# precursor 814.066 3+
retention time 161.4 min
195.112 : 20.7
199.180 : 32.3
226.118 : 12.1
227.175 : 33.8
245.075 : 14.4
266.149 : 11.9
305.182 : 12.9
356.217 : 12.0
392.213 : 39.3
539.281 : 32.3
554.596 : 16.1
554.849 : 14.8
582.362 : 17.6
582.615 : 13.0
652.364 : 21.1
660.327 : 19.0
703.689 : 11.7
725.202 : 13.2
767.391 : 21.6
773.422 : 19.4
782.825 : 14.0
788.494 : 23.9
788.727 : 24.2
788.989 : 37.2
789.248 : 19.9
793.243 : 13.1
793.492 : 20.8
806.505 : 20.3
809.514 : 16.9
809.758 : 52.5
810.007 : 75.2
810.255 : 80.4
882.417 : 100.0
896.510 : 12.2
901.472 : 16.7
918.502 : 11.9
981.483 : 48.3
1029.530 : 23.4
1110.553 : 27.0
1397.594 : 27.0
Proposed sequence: LLEPSVGSLFGDDEVDDLFSSAK, confident
Modified residues: none | Chemical formula: C108H166N24O40 | Monoisotopic mass: 2439.1693 Da | Matched intensity: 37% | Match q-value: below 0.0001 | Residues the ladder does not order: P4-L9, G11-E14, S21-K23
Interpreted peaks:
y3 305.18
y4 392.21
y5 539.28
y6 652.36
y7 767.39
y8 882.42
y9 981.48
y13 1397.59
b2 227.18
b3 356.22
b9 896.51
a2 199.18

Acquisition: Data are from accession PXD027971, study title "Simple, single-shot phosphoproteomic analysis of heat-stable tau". The study's record names Macaca mulatta and Rattus norvegicus. Peptides were produced with trypsin as the protease. For these measurements the instrument was Q Exactive.